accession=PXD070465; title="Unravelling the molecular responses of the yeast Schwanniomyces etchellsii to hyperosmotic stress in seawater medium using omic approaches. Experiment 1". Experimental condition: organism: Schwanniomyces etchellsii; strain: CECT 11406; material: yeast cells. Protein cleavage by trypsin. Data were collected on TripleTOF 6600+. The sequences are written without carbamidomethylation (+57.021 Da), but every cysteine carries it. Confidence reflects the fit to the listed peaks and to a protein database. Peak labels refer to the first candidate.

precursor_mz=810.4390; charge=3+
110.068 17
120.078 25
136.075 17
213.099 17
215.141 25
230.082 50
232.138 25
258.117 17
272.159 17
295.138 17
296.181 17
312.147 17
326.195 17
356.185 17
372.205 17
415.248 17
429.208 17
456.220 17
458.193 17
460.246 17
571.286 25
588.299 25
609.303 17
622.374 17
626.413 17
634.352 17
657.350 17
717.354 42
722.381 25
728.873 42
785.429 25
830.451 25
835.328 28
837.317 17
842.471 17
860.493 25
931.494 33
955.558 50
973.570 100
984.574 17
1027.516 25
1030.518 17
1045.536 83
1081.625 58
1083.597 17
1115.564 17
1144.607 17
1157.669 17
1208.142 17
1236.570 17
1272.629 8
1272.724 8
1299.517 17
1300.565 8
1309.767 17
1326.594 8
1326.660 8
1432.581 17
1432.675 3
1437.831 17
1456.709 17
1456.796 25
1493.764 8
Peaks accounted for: y(2) +GR (232.138) | y(5) +EQV (588.299) | y(6) +E (717.354) | y(7) +L (830.451) | y(8) +T (931.494) | y(9) +N (1045.536) | y(10) +V (1144.607) | y(13) 2+ +PSQ (728.873) | y(14) 2+ +L (785.429) | b(8) (860.493) | b(9) +L (973.570) | b(11) +PS (1157.669) | y(5)-NH3 (571.286) | y(9)-H2O (1027.516) | b(8)-H2O (842.471) | b(9)-H2O (955.558) | b(12)-H2O 2+ (634.352) | LT internal (215.141) | imm. F (120.078)
Peptide: EAFKLTGLLPSQVNTLEEQVGR (fairly high, 90%)
Mods: none; Chemical formula: C107H177N29O35; Theoretical neutral mass: 2428.2962 Da; Mass error: -0.4 ppm; Share of listed intensity explained: 45%; Measured neutral mass: 2428.295 Da